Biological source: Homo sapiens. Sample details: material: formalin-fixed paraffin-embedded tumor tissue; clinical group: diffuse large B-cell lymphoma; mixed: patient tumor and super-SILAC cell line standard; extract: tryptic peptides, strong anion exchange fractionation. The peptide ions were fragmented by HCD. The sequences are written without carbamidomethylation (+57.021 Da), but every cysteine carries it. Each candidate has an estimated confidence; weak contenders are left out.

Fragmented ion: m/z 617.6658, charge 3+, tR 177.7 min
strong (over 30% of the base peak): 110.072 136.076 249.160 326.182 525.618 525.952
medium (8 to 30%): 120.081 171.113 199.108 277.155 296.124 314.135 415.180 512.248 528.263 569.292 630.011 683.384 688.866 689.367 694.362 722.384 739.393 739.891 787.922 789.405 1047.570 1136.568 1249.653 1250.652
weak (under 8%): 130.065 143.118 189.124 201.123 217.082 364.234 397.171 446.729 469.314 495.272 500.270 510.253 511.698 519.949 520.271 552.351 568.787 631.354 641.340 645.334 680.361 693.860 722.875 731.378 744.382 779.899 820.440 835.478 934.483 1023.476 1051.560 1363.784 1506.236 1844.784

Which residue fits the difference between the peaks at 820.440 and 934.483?
Difference 114.043, in line with asparagine (N) (residue mass 114.043).

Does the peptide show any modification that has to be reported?
None to report.

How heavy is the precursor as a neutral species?
(m/z − 1.00728) × 3 = 1849.976 Da.

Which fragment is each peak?
189.124 is y2 +GL, 326.182 is y3 +H, 552.351 is y5 +LI, 683.384 is y6 +M, 820.440 is y7 +H, 934.483 is y8 +N, 1047.570 is y9 +L, 631.354 is y11 2+ +TL, 688.866 is y12 2+ +D, 739.393 is y13 2+ +T, 787.922 is y14 2+ +P, 525.618 is y14 3+, 277.155 is b2 +YL, 171.113 is y2-H2O, 680.361 is y12-NH3 2+, 249.160 is a2, 199.108 is PT internal, 217.082 is TD internal, 296.124 is PTD-H2O internal, 314.135 is PTD internal, 364.234 is LIH internal, 415.180 is PTDT internal, 495.272 is HMLI internal, 528.263 is PTDTL internal, 110.072 is immonium H, 136.076 is immonium Y, 525.952 is y14 3+ 13C, 689.367 is y12 2+ 13C, 739.891 is y13 2+ 13C

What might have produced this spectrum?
{"YLPTDTLLNHMLIHGL": "99%"}